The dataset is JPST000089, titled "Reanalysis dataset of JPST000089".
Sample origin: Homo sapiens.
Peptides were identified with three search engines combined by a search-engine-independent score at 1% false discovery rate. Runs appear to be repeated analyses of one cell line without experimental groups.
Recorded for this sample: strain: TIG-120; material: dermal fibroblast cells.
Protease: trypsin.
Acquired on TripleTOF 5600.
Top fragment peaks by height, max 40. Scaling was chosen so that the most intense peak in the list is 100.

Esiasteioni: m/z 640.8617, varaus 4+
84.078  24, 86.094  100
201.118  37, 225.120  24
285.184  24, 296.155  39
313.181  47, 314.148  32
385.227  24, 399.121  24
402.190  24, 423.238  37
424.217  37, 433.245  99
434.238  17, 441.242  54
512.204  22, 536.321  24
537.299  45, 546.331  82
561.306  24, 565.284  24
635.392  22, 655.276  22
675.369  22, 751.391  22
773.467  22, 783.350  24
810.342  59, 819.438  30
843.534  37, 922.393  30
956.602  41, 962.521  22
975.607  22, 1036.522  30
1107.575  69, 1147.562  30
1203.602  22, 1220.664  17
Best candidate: QALQLQGDDANSLHLLALLLSAQK, probability 60%; or other, probability 40%
Observed mass: 2559.418 Da
What each peak is:
84.078  24 = ?, 86.094  100 = imm L/I
201.118  37 = ?, 225.120  24 = ?
285.184  24 = ?, 296.155  39 = b3-NH3
313.181  47 = ?, 314.148  32 = ?
385.227  24 = ?, 399.121  24 = ?
402.190  24 = ?, 423.238  37 = b4-H2O
424.217  37 = b4-NH3, 433.245  99 = y4
434.238  17 = ?, 441.242  54 = b4
512.204  22 = ?, 536.321  24 = b5-H2O
537.299  45 = b5-NH3, 546.331  82 = y5
561.306  24 = ?, 565.284  24 = ?
635.392  22 = ?, 655.276  22 = ?
675.369  22 = ?, 751.391  22 = ?
773.467  22 = ?, 783.350  24 = ?
810.342  59 = ?, 819.438  30 = ?
843.534  37 = y8, 922.393  30 = ?
956.602  41 = y9, 962.521  22 = ?
975.607  22 = ?, 1036.522  30 = ?
1107.575  69 = ?, 1147.562  30 = ?
1203.602  22 = ?, 1220.664  17 = ?